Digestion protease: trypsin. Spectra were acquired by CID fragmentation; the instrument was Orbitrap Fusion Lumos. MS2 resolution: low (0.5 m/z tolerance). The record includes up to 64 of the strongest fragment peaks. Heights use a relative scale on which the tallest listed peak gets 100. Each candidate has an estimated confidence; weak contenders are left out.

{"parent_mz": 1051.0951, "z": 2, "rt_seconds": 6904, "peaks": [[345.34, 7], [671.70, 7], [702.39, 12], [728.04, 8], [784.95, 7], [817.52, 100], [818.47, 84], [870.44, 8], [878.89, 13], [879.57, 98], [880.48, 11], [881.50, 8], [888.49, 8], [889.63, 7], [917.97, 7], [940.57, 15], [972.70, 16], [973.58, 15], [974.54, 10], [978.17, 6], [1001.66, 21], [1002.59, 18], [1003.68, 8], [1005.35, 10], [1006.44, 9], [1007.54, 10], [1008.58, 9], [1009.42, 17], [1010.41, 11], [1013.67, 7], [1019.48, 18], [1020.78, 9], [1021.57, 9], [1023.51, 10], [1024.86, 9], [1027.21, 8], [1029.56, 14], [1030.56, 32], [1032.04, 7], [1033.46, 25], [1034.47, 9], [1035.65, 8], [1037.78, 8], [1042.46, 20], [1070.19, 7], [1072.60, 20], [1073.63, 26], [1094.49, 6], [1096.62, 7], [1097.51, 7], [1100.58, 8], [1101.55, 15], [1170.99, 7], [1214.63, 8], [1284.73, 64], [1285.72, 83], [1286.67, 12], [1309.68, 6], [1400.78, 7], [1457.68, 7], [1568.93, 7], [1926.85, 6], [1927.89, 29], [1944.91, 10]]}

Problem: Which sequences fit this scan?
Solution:
- (+229.16)-DK(+229.16)WLAPDGLIFPDR: very high, 99%

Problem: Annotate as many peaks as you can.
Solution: 817.52 y7; 1029.56 y9 +PD; 1100.58 y10 +A; 878.89 y13^2 +K(+229.16)WL; 345.34 b1 +(+229.16)-D; 702.39 b2 +K(+229.16); 888.49 b3 +W; 1001.66 b4 +L; 1072.60 b5 +A; 1284.73 b7 +PD; 728.04 b9^2 +GL; 870.44 b3-H2O

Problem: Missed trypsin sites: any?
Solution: Yes, 1: after K2.

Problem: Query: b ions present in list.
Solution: b1, b2, b3, b4, b5, b7 and b9.

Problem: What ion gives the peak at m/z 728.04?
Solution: The annotation at m/z 728.04 is b9^2, which stands for the first 9 residues (DKWLAPDGL), charge 2+.

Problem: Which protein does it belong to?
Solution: Protein arginine N-methyltransferase 1 (PRMT1, Q99873), residues 182 to 195.